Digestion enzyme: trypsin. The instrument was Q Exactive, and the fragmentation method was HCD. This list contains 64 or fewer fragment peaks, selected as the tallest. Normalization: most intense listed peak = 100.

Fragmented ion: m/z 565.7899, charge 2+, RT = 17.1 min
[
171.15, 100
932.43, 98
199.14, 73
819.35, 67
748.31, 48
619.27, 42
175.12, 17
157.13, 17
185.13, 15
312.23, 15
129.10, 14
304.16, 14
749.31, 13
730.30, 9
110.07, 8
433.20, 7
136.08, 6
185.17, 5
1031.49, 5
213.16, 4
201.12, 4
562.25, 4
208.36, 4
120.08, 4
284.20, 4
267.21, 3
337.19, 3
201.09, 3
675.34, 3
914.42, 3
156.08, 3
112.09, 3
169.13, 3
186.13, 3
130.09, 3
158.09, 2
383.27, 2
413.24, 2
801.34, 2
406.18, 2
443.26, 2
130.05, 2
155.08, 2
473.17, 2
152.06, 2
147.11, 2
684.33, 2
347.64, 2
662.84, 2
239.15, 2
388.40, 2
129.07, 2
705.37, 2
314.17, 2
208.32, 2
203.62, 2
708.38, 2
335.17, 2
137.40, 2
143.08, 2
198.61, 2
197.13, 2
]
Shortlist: {"VVLAEGEEER": 0.99}
Chemical formula: C47H79N13O19
Cleavages seen: 9 of 9
Precursor neutral mass: 1129.565 Da
Peak annotations: 171.15 -> a(2), 932.43 -> y(8), 199.14 -> b(2), 819.35 -> y(7), 748.31 -> y(6), 619.27 -> y(5), 175.12 -> y(1), 157.13 -> internal-LA-CO, 185.13 -> internal-LA, 312.23 -> b(3), 304.16 -> y(2), 730.30 -> y(6)-H2O, 433.20 -> y(3), 185.17 -> internal-VL-CO, 1031.49 -> y(9), 213.16 -> internal-VL, 562.25 -> y(4), 284.20 -> internal-VLA, 201.09 -> internal-AE, 914.42 -> y(8)-H2O, 112.09 -> Imm-R-NH3, 158.09 -> y(1)-NH3, 383.27 -> b(4), 413.24 -> internal-VLAE, 801.34 -> y(7)-H2O, 314.17 -> internal-LAE